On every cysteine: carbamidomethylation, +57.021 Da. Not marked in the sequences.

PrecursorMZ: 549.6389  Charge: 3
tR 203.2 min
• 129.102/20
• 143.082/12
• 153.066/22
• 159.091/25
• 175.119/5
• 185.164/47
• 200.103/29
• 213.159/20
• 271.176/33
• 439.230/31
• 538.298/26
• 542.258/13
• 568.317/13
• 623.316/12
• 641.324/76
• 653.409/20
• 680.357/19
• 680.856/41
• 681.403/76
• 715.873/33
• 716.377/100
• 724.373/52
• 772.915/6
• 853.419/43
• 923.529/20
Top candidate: RGLGPSLIEWVTYR, probability 99%
Modified residues: none; Chemical formula: C76H119N21O20; Calculated mass: 1645.8940 Da; Precursor mass error: +0.5 ppm; Backbone bonds with an ion: 7 of 13; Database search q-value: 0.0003; Residues whose order the peaks leave open: R1-S6, T12-Y13
Interpreted peaks:
681.403  b7
724.373  y5
853.419  y6
439.230  y3
538.298  y4
159.091  imm W
653.409  a7
923.529  b9
568.317  b6
175.119  y1

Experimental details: Biological source: Pseudomonas putida KT2440. The enzyme used for digestion was trypsin. Tandem mass spectra were obtained on LTQ Orbitrap XL.